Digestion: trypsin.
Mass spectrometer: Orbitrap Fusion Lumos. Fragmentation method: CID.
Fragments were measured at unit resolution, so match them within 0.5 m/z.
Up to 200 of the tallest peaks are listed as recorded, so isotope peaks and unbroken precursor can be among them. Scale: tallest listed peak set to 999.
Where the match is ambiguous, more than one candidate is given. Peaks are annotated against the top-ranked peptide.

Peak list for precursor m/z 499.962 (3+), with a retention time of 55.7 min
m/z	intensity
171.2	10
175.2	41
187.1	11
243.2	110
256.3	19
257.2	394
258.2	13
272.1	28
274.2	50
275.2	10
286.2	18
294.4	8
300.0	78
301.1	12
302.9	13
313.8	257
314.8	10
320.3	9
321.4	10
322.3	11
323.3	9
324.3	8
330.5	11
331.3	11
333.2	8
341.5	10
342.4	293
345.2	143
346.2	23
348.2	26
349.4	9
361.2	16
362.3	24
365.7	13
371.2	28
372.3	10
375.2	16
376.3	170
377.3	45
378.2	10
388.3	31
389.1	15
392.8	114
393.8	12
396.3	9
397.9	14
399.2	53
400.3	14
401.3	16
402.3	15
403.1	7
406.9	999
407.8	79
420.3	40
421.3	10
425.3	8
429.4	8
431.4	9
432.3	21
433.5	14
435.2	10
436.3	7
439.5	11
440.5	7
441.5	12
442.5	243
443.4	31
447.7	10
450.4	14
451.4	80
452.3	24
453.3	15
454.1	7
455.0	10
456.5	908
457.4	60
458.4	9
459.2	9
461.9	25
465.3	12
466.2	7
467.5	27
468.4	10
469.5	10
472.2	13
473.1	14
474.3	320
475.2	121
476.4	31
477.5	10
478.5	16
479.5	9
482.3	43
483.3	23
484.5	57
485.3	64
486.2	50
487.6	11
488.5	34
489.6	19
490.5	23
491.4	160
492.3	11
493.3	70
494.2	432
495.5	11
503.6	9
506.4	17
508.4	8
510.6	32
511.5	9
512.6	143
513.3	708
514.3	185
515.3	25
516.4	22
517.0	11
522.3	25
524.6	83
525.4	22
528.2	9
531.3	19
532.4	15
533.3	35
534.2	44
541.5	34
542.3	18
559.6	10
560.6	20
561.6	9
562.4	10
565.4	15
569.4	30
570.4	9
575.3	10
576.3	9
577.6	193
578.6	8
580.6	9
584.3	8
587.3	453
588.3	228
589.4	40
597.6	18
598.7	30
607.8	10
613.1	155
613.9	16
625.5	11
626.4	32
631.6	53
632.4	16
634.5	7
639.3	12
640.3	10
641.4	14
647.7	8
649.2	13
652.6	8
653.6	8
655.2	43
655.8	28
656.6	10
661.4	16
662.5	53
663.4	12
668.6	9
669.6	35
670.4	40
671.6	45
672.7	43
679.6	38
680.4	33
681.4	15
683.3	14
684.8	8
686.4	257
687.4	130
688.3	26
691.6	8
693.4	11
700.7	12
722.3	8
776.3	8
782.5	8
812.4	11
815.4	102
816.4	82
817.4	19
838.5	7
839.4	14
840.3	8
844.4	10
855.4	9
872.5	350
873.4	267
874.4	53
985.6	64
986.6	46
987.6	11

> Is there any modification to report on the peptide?
Yes, specifically a TMTpro tag on the N-terminus.

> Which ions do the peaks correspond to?
175.2,y1
257.2,b2(2+)
274.2,y2
313.8,b3(2+)
342.4,b4(2+)
345.2,y3
376.3,b1
377.3,b1 isotope
406.9,b5(2+)
456.5,b6(2+)
474.3,y4
475.2,y4 isotope
485.3,a2
493.3,y9(2+)
494.2,parent-H2O(3+)
512.6,b7(2+)
513.3,b2
514.3,b2 isotope
577.6,b8(2+)
587.3,y5
588.3,y5 isotope
613.1,b9(2+)
626.4,b3
686.4,y6
687.4,y6 isotope
815.4,y7
872.5,y8
985.6,y9
986.6,y9 isotope

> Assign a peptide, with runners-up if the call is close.
[TMTpro]-AHLGEVLEAVR
ID confidence: 99%
Other possibilities: nothing close

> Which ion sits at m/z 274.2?
m/z 274.2 represents y2, namely the last 2 residues (VR), charge 1+.